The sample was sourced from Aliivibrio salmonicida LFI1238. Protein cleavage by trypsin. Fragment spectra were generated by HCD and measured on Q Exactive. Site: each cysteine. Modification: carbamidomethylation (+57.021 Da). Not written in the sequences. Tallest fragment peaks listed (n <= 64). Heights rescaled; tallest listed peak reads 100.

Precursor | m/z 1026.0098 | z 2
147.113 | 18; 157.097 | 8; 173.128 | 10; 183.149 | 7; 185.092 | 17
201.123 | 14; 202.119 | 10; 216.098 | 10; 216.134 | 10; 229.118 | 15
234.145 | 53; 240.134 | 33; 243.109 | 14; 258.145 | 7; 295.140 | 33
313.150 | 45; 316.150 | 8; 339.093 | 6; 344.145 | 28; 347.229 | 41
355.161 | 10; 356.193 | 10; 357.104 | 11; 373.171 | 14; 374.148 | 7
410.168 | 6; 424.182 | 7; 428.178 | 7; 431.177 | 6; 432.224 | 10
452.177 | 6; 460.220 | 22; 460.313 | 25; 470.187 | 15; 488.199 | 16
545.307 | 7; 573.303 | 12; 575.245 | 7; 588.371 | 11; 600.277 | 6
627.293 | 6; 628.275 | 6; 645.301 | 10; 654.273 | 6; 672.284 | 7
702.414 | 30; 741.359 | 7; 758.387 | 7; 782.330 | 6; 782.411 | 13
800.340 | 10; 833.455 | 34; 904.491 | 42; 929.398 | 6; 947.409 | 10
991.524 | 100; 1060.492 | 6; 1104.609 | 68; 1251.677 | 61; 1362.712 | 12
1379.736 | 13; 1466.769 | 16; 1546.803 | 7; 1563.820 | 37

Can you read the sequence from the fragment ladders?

The uncharged mass of the precursor at m/z 1026.0098 (2+) is 2050.005 Da.

The y-ion series, read from the C-terminus, with a start of 19.018 (water plus a proton):
y1 147.113: +128.095 = K
y2 234.145: +87.032 = S
y3 347.229: +113.084 = L/I
y4 460.313: +113.084 = L/I
y5 588.371: +128.058 = Q
y6 702.414: +114.043 = N
y7 833.455: +131.041 = M
y8 904.491: +71.036 = A
y9 991.524: +87.033 = S
y10 1104.609: +113.085 = L/I
y11 1251.677: +147.068 = F
y12 1379.736: +128.059 = Q
y13 1466.769: +87.033 = S
y14 1563.820: +97.051 = P
End of the y ladder to MH+: 487.19 = a gap, not read here

Take a proton (1.007) as the start and read the b series from the N-terminus:
b ion 258.145: +257.138 = a mass that would fit E + K, or R + T
b ion 373.171: +115.026 = D
b ion 488.199: +115.028 = D
b ion 672.284: +184.085 = a mass that would fit P + S
b ion 800.340: +128.056 = Q
b ion 947.409: +147.069 = F
b ion 1060.492: +113.083 = L/I

Putting the steps together: <gap 257.138>DDPSQFLSAMNQLLSK. This is not a full sequence. L stands for leucine or isoleucine, which have the same mass.

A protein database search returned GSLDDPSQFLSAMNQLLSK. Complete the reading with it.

GSL accounts for the 257.138 gap (calc. 257.138).
Its calculated mass is 2050.004 Da, and the precursor gives 2050.005.

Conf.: 0.99
Interpreted peaks:
y1: 147.113
internal PS-CO: 157.097
internal SL-CO: 173.128
internal PS: 185.092
internal SL: 201.123
internal SQ: 216.098
y2-H2O: 216.134
internal LD: 229.118
y2: 234.145
b3-H2O: 240.134
internal NQ: 243.109
b3: 258.145
internal PSQ-H2O: 295.140
internal PSQ: 313.150
internal SLD: 316.150
internal LDD: 344.145
y3: 347.229
b4-H2O: 355.161
internal NQL: 356.193
b4: 373.171
internal MNQ: 374.148
internal DPSQ: 428.178
internal SLDD: 431.177
internal PSQF: 460.220
y4: 460.313
b5-H2O: 470.187
b5: 488.199
internal PSQFL: 573.303
y5: 588.371
b7-H2O: 654.273
b7: 672.284
y6: 702.414
b8-H2O: 782.330
y14++: 782.411
b8: 800.340
y7: 833.455
y8: 904.491
b9-H2O: 929.398
b9: 947.409
y9: 991.524
b10: 1060.492
y10: 1104.609
y11: 1251.677
y12-NH3: 1362.712
y12: 1379.736
y13: 1466.769
y14-NH3: 1546.803
y14: 1563.820